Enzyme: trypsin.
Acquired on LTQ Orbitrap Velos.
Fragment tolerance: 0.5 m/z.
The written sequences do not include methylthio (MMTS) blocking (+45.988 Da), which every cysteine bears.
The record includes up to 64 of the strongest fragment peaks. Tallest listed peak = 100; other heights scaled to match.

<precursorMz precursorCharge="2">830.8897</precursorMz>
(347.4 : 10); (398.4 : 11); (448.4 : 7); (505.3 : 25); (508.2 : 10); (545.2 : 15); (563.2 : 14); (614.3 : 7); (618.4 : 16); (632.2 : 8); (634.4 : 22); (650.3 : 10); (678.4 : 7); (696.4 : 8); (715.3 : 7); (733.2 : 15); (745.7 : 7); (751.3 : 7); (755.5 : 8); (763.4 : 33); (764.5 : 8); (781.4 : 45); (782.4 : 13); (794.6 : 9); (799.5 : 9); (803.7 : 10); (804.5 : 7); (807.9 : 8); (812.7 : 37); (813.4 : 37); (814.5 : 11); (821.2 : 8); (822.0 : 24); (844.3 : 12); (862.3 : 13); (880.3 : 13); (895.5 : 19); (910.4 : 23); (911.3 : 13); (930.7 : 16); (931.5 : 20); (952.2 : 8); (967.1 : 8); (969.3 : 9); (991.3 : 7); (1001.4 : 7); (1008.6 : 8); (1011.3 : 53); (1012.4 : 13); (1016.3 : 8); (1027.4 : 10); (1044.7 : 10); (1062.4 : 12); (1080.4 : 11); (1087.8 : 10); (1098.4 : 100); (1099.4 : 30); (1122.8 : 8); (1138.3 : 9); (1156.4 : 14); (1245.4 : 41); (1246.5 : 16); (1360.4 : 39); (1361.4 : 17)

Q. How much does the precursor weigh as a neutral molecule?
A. Applying (m/z − 1.00728) × 2 yields 1659.765 Da.

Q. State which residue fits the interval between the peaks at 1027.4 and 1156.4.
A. Gap of 129.0 observed, consistent with residue mass 129.0 for glutamate (E).

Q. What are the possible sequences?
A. {"GGSVDFSTEFEGTSLK": "99%"}

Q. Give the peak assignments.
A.
448.4  y4
505.3  y5
634.4  y6
781.4  y7
910.4  y8
1011.3  y9
1098.4  y10
1245.4  y11
1360.4  y12
563.2  b6
650.3  b7
751.3  b8
880.3  b9
1027.4  b10
1156.4  b11
763.4  y7-H2O
1080.4  y10-H2O
614.3  y11-H2O^2
545.2  b6-H2O
632.2  b7-H2O
733.2  b8-H2O
862.3  b9-H2O
1138.3  b11-H2O
822.0  precursor-H2O^2
764.5  y7-H2O+i
782.4  y7+i
911.3  y8+i
1012.4  y9+i
1099.4  y10+i
1246.5  y11+i
1361.4  y12+i

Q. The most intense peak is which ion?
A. m/z 1098.4 is assigned as y10, that is, the last 10 residues (STEFEGTSLK), charge 1+.

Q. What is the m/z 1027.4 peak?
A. At m/z 1027.4 the ion is b10, which denotes the first 10 residues (GGSVDFSTEF), charge 1+.

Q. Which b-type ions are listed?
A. b6, b7, b8, b9, b10 and b11.